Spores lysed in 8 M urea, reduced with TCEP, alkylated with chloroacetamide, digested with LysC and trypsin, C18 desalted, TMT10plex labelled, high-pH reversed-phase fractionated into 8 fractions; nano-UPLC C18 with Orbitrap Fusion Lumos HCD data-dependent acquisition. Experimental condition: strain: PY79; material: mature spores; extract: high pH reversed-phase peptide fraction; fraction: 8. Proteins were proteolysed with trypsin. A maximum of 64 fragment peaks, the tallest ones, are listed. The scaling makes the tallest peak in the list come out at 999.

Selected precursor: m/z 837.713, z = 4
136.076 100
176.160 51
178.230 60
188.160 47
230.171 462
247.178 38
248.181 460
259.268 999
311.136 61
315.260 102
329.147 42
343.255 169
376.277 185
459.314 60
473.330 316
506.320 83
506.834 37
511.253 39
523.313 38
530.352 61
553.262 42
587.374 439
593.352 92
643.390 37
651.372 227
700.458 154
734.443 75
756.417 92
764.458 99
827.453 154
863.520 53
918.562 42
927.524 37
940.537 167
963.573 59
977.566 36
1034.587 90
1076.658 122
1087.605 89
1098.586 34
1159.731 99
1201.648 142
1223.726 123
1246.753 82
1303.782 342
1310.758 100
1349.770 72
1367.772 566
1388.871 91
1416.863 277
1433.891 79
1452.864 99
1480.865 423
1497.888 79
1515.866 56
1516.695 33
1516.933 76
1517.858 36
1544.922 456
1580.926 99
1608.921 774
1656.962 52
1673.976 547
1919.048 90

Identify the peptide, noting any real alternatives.
[TMT6plex]-M[Oxidation]K[TMT6plex]QTIFSGIQPSGSVTLGNYIGAM[Oxidation]K[TMT6plex], 0.99

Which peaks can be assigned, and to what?
136.076 = immonium Y | 230.171 = intact tag | 329.147 = PSGS internal | 376.277 = y_1 | 459.314 = y_2-CH4SO | 523.313 = y_2 | 530.352 = y_3-CH4SO | 651.372 = y_4 | 700.458 = y_5-CH4SO | 764.458 = y_5 | 863.520 = y_6-CH4SO | 927.524 = y_6 | 963.573 = b_4 | 977.566 = y_7-CH4SO | 1034.587 = y_8-CH4SO | 1076.658 = b_5 | 1098.586 = y_8 | 1159.731 = b_6-CH4SO | 1223.726 = b_6 | 1246.753 = b_7-CH4SO | 1303.782 = b_8-CH4SO | 1310.758 = b_7 | 1349.770 = b_8-H2O | 1367.772 = b_8 | 1416.863 = b_9-CH4SO | 1452.864 = a_9 | 1480.865 = b_9 | 1544.922 = b_10-CH4SO | 1580.926 = a_10 | 1608.921 = b_10 | 1919.048 = b_14-H2O
Likely co-fragmented peptide: [TMT6plex]-LYSYALFNPK[TMT6plex] (2+, m/z 837.49): 473.330 = y_2 | 506.320 = b_2 | 587.374 = y_3 | 593.352 = b_3 | 734.443 = y_4 | 756.417 = b_4 | 827.453 = b_5 | 918.562 = y_6 | 940.537 = b_6 | 1087.605 = b_7 | 1201.648 = b_8